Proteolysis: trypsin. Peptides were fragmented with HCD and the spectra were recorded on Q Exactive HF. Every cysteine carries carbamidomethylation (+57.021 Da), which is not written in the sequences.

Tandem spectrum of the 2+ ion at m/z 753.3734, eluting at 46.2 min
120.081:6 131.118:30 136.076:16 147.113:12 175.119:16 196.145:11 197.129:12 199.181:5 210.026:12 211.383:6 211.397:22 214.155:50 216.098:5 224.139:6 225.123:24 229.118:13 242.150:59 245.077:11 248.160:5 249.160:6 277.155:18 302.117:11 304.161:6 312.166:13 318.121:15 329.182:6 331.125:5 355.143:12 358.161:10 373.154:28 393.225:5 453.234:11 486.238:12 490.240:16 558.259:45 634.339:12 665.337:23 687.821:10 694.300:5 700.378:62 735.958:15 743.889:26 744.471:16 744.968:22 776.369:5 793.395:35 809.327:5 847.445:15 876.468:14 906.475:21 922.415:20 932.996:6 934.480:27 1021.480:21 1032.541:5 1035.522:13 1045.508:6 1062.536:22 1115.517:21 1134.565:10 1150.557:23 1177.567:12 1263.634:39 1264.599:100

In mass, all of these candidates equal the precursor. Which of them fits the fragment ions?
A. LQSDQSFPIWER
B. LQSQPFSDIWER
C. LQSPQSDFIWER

Choice A, LQSDQSFPIWER. The counts of b and y ions that match are 11 for A, 7 for B and 7 for C.

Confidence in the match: near certain
Peaks accounted for:
mz,ion
120.081,immonium F
175.119,y(1)
214.155,a(2)
224.139,b(2)-H2O
225.123,b(2)-NH3
242.150,b(2)
304.161,y(2)
329.182,b(3)
331.125,internal QSD
490.240,y(3)
687.821,y(11)-H2O++
700.378,y(5)
847.445,y(6)
934.480,y(7)
1045.508,y(8)-NH3
1062.536,y(8)
1177.567,y(9)
1264.599,y(10)